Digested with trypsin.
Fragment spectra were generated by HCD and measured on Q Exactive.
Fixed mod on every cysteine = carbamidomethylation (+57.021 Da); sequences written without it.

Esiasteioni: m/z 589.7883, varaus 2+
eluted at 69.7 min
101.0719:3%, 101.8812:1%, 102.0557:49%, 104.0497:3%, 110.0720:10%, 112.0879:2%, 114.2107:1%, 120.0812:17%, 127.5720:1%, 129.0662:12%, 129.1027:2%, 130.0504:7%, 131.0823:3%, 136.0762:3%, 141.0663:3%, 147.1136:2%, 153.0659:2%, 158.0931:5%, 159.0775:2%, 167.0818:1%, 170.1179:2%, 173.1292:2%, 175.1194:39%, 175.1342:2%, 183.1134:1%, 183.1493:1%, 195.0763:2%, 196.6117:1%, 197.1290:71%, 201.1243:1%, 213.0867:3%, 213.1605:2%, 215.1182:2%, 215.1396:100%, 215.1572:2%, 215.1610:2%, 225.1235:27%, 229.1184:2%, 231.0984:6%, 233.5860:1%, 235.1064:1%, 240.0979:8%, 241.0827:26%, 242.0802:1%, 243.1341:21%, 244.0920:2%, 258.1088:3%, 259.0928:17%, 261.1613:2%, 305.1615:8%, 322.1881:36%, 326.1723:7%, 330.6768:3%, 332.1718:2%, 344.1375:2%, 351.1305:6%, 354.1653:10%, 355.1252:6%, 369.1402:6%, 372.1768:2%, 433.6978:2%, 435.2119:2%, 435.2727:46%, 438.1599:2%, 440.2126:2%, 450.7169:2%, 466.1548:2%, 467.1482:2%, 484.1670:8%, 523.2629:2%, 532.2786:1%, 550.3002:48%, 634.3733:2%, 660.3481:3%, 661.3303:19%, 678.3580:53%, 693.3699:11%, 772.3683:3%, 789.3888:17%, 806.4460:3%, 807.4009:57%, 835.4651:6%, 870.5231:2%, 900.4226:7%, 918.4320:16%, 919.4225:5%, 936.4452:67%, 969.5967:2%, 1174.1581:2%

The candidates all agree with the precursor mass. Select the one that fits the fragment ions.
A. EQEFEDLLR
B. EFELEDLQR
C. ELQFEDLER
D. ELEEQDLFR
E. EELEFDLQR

Answer: D
How many b and y ions match? 2 for A, 1 for B, 4 for C, 9 for D and 5 for E.

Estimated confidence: 99%
Assigned peaks:
- 175.12: y1
- 322.19: y2
- 435.27: y3
- 550.30: y4
- 678.36: y5
- 807.40: y6
- 936.45: y7
- 243.13: b2
- 372.18: b3
- 158.09: y1-NH3
- 305.16: y2-NH3
- 660.35: y5-H2O
- 661.33: y5-NH3
- 330.68: y5-H2O^2
- 789.39: y6-H2O
- 918.43: y7-H2O
- 919.42: y7-NH3
- 225.12: b2-H2O
- 354.17: b3-H2O
- 102.06: a1
- 215.14: a2
- 201.12: internal DL-CO
- 229.12: internal DL
- 231.10: internal EE-CO
- 240.10: internal EQ-H2O
- 241.08: internal EE-H2O
- 244.09: internal QD
- 258.11: internal EQ
- 259.09: internal EE
- 261.16: internal LF
- 101.07: immonium Q
- 112.09: immonium R-NH3
- 120.08: immonium F